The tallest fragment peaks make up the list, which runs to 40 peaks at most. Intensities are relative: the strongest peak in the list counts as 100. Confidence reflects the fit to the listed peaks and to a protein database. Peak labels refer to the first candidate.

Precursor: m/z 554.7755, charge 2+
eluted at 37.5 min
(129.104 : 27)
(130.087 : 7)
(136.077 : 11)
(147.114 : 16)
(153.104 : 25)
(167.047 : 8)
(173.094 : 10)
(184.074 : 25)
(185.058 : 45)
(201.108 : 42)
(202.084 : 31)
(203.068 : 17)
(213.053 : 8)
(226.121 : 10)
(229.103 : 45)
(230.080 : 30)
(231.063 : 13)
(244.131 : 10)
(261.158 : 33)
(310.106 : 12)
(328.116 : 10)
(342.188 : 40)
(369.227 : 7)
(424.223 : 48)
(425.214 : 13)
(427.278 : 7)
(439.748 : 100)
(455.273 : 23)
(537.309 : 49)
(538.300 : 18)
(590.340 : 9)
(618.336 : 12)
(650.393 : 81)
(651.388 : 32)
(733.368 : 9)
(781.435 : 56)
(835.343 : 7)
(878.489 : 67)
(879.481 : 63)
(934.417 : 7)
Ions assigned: 147.114 -> y1 | 261.158 -> y2 | 424.223 -> y3 | 537.309 -> y4 | 650.393 -> y5 | 781.435 -> y6 | 878.489 -> y7 | 439.748 -> y7^2 | 231.063 -> b2 | 328.116 -> b3 | 129.104 -> y1-H2O | 130.087 -> y1-NH3 | 244.131 -> y2-NH3 | 213.053 -> b2-H2O | 310.106 -> b3-H2O | 203.068 -> a2 | 201.108 -> int PM-CO | 229.103 -> int PM | 342.188 -> int PML | 455.273 -> int PMLL | 618.336 -> int PMLLY | 136.077 -> imm Y
Potential peptides:
  N(+0.98)DPMLLYNK | 0.99
Modifications: deamidation on N1; Precursor mass error: +8.5 ppm; Bond coverage: 7 of 8; From protein: Neprilysin (MME, P08473); Position in protein: 294-302; Species: Homo sapiens

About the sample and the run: Origin (species): Homo sapiens. The proteins underwent trypsin digestion. Ions fragmented via HCD.